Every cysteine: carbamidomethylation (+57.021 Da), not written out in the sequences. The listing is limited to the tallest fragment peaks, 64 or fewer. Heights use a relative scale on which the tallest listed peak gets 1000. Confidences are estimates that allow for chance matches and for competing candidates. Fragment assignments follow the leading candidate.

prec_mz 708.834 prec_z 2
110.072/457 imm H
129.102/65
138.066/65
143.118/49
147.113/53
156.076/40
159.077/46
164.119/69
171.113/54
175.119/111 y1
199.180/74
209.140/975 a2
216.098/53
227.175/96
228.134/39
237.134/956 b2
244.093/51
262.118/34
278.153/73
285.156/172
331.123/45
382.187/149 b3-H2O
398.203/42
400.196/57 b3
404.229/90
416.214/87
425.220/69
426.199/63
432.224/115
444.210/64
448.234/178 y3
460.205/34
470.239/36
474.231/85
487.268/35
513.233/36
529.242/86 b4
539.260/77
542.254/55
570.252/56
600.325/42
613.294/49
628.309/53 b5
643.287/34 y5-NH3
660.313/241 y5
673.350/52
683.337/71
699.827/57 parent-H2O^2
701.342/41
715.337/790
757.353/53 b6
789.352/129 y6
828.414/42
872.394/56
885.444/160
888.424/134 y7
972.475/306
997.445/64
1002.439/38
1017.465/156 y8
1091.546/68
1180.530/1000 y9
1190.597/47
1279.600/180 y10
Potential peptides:
#1 HVYEVEPDLCR: 99%
PTMs: only the fixed ones
Chemical formula: C61H93N17O20S
Matched intensity: 57%
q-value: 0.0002
Protein match: Peptidase M20 dimerisation domain-containing protein (PSYICH_LOCUS504, A0A9P0CKF8)
Species: Psylliodes chrysocephalus
Neutral mass: 1415.653 Da
Stretches of unproven order: P7-D8, L9-C10

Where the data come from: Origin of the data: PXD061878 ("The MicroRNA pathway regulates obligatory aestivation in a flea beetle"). The biological material was derived from Psylliodes chrysocephalus. The sample: material: whole body, adult females (pool of 4). Enzyme: trypsin. Instrument: Q Exactive, HCD.